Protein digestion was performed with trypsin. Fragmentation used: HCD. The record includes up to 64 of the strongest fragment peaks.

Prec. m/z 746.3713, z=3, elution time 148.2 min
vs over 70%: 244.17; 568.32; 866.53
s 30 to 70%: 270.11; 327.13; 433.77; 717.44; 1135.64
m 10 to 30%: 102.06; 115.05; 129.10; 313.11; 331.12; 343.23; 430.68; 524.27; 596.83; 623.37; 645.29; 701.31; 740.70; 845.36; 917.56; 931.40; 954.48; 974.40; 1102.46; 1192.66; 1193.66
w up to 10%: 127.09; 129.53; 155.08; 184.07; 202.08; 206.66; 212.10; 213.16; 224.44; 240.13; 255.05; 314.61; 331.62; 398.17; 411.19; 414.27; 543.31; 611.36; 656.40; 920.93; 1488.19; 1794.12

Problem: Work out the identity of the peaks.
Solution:
244.17: y2
343.23: y3
414.27: y4
543.31: y5
656.40: y6
866.53: y8
433.77: y8^2+
1135.64: y11
568.32: y11^2+
1192.66: y12
596.83: y12^2+
115.05: b1
202.08: b2
331.12: b3
845.36: b8
974.40: b9
1102.46: b11
129.10: y1-H2O
184.07: b2-H2O
313.11: b3-H2O
740.70: precursor-NH3^3+
127.09: int. GP-CO
155.08: int. GP
212.10: int. GPG
270.11: int. PGD
327.13: int. GPGD
623.37: int. PLLEAV
102.06: immonium E
1193.66: y12 13C

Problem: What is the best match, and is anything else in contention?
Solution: (carb)-ASEAKEGEEAGPGDPLLEAVPK [99%]

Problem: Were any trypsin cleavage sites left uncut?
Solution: The enzyme failed to cut after K5, giving a count of 1.

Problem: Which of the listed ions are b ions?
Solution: b1, b2, b3, b8, b9 and b11.